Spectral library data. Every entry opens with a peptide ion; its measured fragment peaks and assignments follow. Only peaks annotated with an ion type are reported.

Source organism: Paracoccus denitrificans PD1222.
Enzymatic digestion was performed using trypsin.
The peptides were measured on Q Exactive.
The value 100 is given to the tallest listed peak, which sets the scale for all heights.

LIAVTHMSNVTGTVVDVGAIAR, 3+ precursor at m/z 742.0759
159.077	4	TG internal
173.129	6	VT-CO internal
175.119	12	y1+
183.113	2	VT-H2O internal
199.181	43	a2+
201.123	5	VT internal
214.119	4	NV internal
215.104	4	VD internal
227.176	24	b2+
229.131	4	y2-NH3+
239.114	3	TH internal
242.114	17	TGT-H2O internal
246.157	7	y2+
260.126	4	TGT internal
298.213	11	b3+
313.188	5	GAIA internal
314.171	3	VVD internal
343.160	3	DVGA internal
359.241	6	y3+
409.220	9	AVTH internal
430.278	10	y4+
484.254	5	b9++
487.299	48	y5+
533.792	6	b10++
575.313	3	b11-H2O++
584.314	7	b11++
586.368	51	y6+
635.387	3	b6+
654.343	11	b13-H2O++
701.395	66	y7+
703.874	3	b14-H2O++
766.431	7	b7+
800.463	100	y8+
853.466	5	b8+
855.444	3	y17-NH3++
899.532	19	y9+
949.499	5	b9-H2O+
967.505	19	b9+
990.516	2	y20-H2O++
1000.579	7	y10+
1039.592	7	y11-H2O+
1057.603	21	y11+
1066.573	29	b10+
1140.637	5	y12-H2O+
1149.607	5	b11-H2O+
1158.649	13	y12+
1167.628	5	b11+
1224.644	4	b12+
1307.686	15	b13-H2O+
1325.696	5	b13+
Assignment confidence: 99%